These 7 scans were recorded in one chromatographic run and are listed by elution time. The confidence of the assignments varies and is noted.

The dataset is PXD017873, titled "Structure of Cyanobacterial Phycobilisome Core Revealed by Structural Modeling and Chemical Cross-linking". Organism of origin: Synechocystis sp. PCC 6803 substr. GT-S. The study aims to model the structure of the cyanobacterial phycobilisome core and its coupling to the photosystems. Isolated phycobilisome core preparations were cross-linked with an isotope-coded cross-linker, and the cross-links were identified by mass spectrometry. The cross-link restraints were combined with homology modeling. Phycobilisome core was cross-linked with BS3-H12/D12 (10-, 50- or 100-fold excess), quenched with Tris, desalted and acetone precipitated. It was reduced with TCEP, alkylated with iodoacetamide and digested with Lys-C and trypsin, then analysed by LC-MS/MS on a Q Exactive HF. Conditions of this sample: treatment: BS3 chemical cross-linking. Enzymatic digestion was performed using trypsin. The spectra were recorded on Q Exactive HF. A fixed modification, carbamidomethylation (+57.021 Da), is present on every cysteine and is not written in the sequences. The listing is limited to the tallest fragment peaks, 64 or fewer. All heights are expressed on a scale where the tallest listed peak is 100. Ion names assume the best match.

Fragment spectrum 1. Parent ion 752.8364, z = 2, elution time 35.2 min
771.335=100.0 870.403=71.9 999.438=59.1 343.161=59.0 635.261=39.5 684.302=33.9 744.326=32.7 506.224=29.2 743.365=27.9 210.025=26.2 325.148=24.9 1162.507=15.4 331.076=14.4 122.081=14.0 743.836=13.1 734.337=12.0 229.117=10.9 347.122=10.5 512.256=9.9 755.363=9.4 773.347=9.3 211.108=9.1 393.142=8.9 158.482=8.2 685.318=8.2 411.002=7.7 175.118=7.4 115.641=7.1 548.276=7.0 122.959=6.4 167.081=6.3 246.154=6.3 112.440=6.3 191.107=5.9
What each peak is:
175.12  y1
211.11  b2-H2O
229.12  b2
246.15  y2
325.15  b3-H2O
343.16  b3
506.22  b4
512.26  y4
635.26  b5
684.30  y6
734.34  b6
743.84  precursor-H2O 2+
744.33  precursor-NH3 2+
771.34  y7
870.40  y8
999.44  y9
1162.51  y10
Suggested sequence: (fo)-VTNYEVSGDEHAR
Probability: 90%
Modifications: formylation on the N-terminus
Molecular formula: C62H93N19O25
Theoretical neutral mass: 1503.6590 Da
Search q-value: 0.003

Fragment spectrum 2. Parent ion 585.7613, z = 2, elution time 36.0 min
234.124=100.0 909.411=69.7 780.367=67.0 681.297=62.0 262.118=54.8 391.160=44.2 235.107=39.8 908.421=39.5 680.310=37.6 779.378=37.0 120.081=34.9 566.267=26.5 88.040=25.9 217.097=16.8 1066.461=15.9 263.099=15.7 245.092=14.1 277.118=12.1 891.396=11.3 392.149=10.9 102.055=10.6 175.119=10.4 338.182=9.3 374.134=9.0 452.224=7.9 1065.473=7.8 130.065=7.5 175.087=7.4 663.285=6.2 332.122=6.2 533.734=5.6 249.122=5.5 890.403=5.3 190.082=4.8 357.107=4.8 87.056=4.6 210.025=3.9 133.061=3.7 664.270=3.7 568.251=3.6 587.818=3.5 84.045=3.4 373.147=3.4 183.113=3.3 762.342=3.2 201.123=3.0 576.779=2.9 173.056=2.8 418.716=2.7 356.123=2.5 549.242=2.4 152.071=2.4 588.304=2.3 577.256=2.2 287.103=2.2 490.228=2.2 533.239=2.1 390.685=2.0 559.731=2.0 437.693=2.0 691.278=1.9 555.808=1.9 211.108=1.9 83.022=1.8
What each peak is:
84.05  imm. E-H2O
87.06  a1
102.06  imm. E
120.08  imm. F
175.12  y1
234.12  a2
245.09  b2-NH3
249.12  FE-CO internal
262.12  b2
277.12  FE internal
338.18  y2
373.15  b3-H2O
374.13  b3-NH3
390.69  y6 2+
391.16  b3
452.22  y3
490.23  b4
549.24  y4-NH3
566.27  y4
664.27  y5-NH3
681.30  y5
780.37  y6
891.40  y7-H2O
909.41  y7
Suggested sequence: NFEVN(deam)NNYR
Probability: 98%
Modifications: deamidation on N5
Molecular formula: C50H71N15O18
Theoretical neutral mass: 1169.5102 Da
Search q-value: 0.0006

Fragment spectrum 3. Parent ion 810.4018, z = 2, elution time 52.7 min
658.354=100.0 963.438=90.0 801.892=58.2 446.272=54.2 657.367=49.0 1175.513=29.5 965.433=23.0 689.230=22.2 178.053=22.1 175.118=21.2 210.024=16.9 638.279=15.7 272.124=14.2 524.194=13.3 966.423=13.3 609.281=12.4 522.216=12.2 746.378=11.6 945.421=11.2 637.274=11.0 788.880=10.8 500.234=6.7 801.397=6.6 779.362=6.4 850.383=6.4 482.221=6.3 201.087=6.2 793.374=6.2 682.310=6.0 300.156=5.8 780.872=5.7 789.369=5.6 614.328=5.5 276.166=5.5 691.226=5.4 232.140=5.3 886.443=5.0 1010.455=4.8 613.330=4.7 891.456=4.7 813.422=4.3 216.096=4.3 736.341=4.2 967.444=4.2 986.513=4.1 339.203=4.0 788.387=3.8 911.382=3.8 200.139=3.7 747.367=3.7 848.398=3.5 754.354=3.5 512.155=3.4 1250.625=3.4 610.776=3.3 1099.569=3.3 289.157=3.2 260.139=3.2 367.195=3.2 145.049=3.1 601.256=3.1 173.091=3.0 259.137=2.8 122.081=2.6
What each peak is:
173.09  a2
175.12  y1
201.09  b2
259.14  y2-NH3
272.12  b3
276.17  y2
367.20  b4-H2O
446.27  y4
522.22  b5
657.37  y6
801.40  precursor-H2O 2+
801.89  precursor-NH3 2+
886.44  y8
945.42  b9-H2O
963.44  b9
Suggested sequence: EAALDIVNDPNGITR plus a sodium ion in place of a proton (+21.982 Da), site not determined
Probability: 90%

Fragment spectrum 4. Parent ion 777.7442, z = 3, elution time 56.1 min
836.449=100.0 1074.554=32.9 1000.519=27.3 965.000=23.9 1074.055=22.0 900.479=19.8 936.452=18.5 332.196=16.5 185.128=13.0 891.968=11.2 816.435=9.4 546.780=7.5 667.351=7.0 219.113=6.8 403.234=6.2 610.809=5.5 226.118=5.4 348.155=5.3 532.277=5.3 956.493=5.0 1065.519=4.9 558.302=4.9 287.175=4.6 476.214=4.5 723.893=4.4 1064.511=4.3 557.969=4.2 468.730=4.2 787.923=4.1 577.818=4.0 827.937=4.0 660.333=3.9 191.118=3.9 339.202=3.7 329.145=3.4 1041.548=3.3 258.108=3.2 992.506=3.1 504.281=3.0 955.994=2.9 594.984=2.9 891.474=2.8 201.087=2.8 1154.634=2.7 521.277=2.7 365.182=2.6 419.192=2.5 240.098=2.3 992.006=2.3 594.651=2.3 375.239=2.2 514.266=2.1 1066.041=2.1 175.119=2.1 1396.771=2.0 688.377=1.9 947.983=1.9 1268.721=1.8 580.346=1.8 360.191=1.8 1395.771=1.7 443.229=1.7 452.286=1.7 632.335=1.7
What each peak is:
175.12  y1
185.13  b2
191.12  FA-CO internal
201.09  AE internal
219.11  FA internal
226.12  QP internal
240.10  EQ-H2O internal
258.11  EQ internal
329.15  AEQ internal
332.20  b3
339.20  PQL internal
348.16  FAE internal
375.24  a4
403.23  b4
452.29  PQLI internal
476.21  FAEQ internal
504.28  a5
514.27  b5-H2O
532.28  b5
546.78  y10 2+
580.35  PQLIQ internal
610.81  y11 2+
632.34  a6
660.33  b6
667.35  y12 2+
723.89  y13 2+
787.92  y14 2+
827.94  y15-NH3 2+
836.45  y15 2+
891.47  y16-H2O 2+
891.97  y16-NH3 2+
900.48  y16 2+
955.99  y17-H2O 2+
956.49  y17-NH3 2+
965.00  y17 2+
992.01  y18-NH3 2+
992.51  y18-NH3 2+ M+1
1000.52  y18 2+
1074.06  y19 2+
1074.55  y19 2+ M+1
Suggested sequence: ALFAEQPQLIQPGGNAYTSR(me)R
Probability: 75%

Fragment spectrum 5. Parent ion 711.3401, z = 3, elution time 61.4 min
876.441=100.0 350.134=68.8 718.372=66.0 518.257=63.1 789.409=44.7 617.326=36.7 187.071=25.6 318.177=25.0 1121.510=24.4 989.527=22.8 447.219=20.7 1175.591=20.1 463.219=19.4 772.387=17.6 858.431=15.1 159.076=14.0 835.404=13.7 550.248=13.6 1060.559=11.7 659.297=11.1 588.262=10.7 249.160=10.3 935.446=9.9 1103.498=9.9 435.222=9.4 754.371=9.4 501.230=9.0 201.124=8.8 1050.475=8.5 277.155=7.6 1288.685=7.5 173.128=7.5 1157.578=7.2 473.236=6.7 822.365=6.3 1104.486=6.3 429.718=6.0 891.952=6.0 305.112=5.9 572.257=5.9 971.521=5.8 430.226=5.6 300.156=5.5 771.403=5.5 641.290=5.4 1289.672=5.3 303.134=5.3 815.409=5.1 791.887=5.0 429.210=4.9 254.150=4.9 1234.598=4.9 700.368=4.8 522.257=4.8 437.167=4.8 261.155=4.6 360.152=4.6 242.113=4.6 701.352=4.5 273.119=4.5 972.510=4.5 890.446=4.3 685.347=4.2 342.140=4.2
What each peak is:
159.08  a2
173.13  LS-CO internal
187.07  b2
201.12  LS internal
249.16  YL-CO internal
261.16  y2
273.12  GSQ internal
277.16  YL internal
300.16  VAE internal
318.18  y3
350.13  b3
360.15  SGSQ internal
429.21  y4-H2O
429.72  y9-H2O 2+
435.22  a4
447.22  y4
463.22  b4
501.23  y5-NH3
518.26  y5
522.26  a5
550.25  b5
617.33  y6
700.37  y7-H2O
701.35  y7-NH3
718.37  y7
754.37  y15-H2O 2+
771.40  y8-H2O
772.39  y8-NH3
789.41  y8
791.89  y16 2+
822.37  b8
835.40  y17 2+
858.43  y9-H2O
876.44  y9
891.95  y18 2+
935.45  b9
971.52  y10-H2O
989.53  y10
1060.56  y11
Suggested sequence: GEYLSGSQLDALSATVAEGNK with a sodium ion in place of a proton (+21.982 Da); the site is not settled
Probability: 90%

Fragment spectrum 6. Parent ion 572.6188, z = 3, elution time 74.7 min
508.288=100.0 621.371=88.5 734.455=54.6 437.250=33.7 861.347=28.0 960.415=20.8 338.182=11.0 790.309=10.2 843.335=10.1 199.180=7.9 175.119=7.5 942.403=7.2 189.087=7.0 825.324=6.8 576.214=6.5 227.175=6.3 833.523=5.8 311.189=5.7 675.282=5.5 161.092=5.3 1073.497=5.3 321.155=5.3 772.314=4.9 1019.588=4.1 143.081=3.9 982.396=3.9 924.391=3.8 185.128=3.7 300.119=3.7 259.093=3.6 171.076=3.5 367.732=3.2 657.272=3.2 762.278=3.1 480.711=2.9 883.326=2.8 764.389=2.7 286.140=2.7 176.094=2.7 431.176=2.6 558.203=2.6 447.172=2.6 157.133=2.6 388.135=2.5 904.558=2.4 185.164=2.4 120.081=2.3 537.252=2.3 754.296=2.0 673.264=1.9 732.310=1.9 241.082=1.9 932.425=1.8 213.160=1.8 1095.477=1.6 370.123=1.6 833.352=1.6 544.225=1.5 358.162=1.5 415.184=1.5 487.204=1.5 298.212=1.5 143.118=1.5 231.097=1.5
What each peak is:
157.13  LA-CO internal
161.09  a2
171.08  b2-H2O
175.12  y1
185.13  LA internal
185.16  VI-CO internal
189.09  b2
199.18  IL-CO internal
213.16  VI internal
227.18  IL internal
231.10  TE internal
241.08  EE-H2O internal
259.09  EE internal
286.14  VDA internal
298.21  ILA internal
300.12  b3-H2O
311.19  y5 2+
321.16  y2-NH3
338.18  y2
367.73  y6 2+
437.25  y3
447.17  b4
508.29  y4
621.37  y5
734.46  y6
764.39  y13 2+
833.52  y7
883.33  b8
904.56  y8
982.40  b9
1019.59  y9
1095.48  b10
Suggested sequence: STEEEVDAVILAVYR and a sodium ion in place of a proton (+21.982 Da), position not fixed by the fragments
Probability: 90%

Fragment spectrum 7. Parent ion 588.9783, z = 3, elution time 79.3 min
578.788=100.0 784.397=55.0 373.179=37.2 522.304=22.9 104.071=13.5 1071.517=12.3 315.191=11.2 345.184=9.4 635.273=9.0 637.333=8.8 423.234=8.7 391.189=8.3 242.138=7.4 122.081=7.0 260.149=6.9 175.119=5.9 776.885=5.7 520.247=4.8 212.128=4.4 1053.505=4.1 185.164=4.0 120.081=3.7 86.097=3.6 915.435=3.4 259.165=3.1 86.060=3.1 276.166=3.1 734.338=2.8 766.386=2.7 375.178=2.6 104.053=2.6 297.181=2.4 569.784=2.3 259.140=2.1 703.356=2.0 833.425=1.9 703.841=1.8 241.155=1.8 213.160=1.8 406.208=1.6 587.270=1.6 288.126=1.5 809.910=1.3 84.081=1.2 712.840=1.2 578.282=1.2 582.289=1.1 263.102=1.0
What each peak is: -
Suggested sequence: unidentified